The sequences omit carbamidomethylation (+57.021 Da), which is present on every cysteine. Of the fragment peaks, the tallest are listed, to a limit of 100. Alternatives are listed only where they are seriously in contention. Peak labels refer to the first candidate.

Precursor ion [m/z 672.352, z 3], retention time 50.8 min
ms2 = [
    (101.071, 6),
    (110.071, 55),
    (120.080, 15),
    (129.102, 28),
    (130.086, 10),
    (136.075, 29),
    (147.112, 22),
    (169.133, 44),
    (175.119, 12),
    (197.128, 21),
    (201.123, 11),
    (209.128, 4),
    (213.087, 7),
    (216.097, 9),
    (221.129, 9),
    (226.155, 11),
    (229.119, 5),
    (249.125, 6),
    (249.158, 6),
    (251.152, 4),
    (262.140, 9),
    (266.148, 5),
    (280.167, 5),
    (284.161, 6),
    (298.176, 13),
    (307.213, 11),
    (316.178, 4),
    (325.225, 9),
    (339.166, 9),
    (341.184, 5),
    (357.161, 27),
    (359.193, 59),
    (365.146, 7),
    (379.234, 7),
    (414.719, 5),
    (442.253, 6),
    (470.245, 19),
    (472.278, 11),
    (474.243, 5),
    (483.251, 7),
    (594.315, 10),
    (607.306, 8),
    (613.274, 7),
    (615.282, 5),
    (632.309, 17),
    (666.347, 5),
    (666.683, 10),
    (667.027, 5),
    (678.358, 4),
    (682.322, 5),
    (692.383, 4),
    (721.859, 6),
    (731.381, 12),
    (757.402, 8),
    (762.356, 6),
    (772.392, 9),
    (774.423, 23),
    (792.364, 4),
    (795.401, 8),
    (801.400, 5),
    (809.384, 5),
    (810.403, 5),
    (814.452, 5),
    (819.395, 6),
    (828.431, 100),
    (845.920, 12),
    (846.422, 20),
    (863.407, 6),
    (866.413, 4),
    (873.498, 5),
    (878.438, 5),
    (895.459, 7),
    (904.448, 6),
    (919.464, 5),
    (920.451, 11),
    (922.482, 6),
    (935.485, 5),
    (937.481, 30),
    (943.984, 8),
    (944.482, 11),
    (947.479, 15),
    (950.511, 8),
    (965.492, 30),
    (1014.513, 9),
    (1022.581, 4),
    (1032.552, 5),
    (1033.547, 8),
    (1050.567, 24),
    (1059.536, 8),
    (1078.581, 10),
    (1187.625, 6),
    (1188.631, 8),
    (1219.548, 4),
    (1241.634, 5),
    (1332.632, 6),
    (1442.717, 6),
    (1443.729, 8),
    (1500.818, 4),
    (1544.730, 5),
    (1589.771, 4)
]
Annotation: 147.112: y1+ +K, 262.140: y2+ +D, 359.193: y3+ +P, 472.278: y4+ +L, 632.309: y5+ +C, 731.381: y6+ +V, 828.431: y7+ +P, 414.719: y7++, 965.492: y8+ +H, 483.251: y8++, 1078.581: y9+ +I, 1241.634: y10+ +Y, 1442.717: y12+ +SN, 721.859: y12++, 1589.771: y13+ +F, 795.401: y13++, 845.920: y14++ +T, 895.459: y15++ +V, 943.984: y16++ +P, 226.155: b2+ +KP, 325.225: b3+ +V, 774.423: b7+, 937.481: b8+ +Y, 1050.567: b9+ +I, 1187.625: b10+ +H, 594.315: b10++, 692.383: b12++ +PV, 772.392: b13++ +C, 129.102: y1-H2O+, 130.086: y1-NH3+, 341.184: y3-H2O+, 615.282: y5-NH3+, 947.479: y8-H2O+, 474.243: y8-H2O++, 209.128: b2-NH3+, 307.213: b3-H2O+, 919.464: b8-H2O+, 920.451: b8-NH3+, 1032.552: b9-H2O+, 1033.547: b9-NH3+, 666.347: p-H2O+++, 666.683: p-NH3+++, 169.133: int(PV-CO), 197.128: int(PV), 201.123: int(VT), 213.087: int(PD), 221.129: int(TF-CO), 249.125: int(TF), 251.152: int(IH), 280.167: int(PVT-H2O), 298.176: int(PVT), 357.161: int(PVC), 365.146: int(SNY), 470.245: int(PVCL), 682.322: int(PVCLPD), 110.071: H immonium, 120.080: F immonium, 136.075: Y immonium, 846.422: y14++ 13C, 944.482: y16++ 13C, 1188.631: b10+ 13C, 1443.729: y12+ 13C
Likeliest peptide: KPVTFSNYIHPVCLPDK
Reliability: near certain, 99%
Mods: only the fixed ones; Formula: C93H143N23O25S; Monoisotopic mass: 2014.0346 Da; Matched intensity: 80%; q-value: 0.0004; From protein: Prothrombin (F2, A0A6P9EW85); Protein positions: 470-486; Residues whose order the peaks leave open: S6-N7

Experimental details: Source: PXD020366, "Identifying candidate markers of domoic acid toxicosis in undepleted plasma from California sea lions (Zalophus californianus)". This sample is of Zalophus californianus origin. The sample: material: plasma, undepleted. Digestion protease: trypsin. Recorded on Orbitrap Fusion Lumos.